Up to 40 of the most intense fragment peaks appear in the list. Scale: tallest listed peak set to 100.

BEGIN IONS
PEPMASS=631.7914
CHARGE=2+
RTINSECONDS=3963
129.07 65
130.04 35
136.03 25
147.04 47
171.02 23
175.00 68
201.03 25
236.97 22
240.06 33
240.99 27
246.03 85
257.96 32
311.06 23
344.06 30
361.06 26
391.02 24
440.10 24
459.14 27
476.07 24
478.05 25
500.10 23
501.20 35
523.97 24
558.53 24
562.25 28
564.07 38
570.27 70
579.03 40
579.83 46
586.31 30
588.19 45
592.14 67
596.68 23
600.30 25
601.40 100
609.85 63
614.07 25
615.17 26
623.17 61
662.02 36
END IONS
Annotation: 246.03 [y2], 175.00 [y1], 129.07 [b2], 662.02 [y6], 240.06 [b3-H2O], 257.96 [b3], 344.06 [y3-NH3], 459.14 [y4-NH3], 361.06 [y3], 476.07 [y4]
Candidates, best first:
#1 AGELMVGEDDAR (90%)
Calculated monoisotopic mass: 1261.5609 Da
Mass error: +5.8 ppm
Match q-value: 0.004
Protein match: Stabilin-1 (STAB1, Q9NY15)
Position in protein: 1833-1844
Organism: Homo sapiens
Order not fixed by the main ion series: A1-G2, L4-V6, G7-E8

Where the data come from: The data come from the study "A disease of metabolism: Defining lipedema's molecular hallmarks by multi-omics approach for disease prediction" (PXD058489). Organism: Homo sapiens. Conditions of this sample: run type: fraction series; material: subcutaneous adipose tissue; fraction: gel slice 1. Proteins were proteolysed with trypsin. Recorded on Orbitrap Fusion Lumos. Expect fragment mass errors of up to 0.5 m/z.